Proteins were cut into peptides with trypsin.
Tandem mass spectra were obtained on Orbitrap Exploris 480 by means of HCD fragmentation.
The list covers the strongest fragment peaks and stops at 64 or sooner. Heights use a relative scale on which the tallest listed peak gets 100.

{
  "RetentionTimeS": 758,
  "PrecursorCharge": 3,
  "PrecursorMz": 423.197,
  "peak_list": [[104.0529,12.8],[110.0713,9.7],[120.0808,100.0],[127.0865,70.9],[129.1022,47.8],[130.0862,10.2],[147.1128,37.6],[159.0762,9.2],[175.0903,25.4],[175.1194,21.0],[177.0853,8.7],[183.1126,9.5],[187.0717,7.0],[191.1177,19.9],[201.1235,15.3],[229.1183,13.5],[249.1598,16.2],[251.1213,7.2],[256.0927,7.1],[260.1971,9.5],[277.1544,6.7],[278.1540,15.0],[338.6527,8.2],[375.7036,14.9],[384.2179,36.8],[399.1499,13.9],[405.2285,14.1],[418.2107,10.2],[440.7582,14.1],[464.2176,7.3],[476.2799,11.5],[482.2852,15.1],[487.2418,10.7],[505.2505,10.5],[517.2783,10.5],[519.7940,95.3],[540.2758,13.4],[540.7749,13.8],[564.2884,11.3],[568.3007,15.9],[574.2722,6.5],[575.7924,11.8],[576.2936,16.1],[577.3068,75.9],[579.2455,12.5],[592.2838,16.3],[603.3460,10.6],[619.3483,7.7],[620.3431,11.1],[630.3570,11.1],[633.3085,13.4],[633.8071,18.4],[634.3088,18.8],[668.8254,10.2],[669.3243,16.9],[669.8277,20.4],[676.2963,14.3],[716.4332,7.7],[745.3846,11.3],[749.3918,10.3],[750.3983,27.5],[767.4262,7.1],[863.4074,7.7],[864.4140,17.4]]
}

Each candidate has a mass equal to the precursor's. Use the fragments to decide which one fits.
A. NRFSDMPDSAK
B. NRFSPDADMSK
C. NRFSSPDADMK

Which one? C, NRFSSPDADMK.

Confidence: 0.99
Fragment matches:
F immonium: 120.08
y1-18: 129.10
y1: 147.11
b5: 592.28
y2: 278.15
y6: 676.30
int(PDAD): 399.15
M immonium: 104.05
y5: 579.25
a5: 564.29
b4-18: 487.24
b4: 505.25
y1-17: 130.09
y6^2: 338.65
y4: 464.22
b5-18: 574.27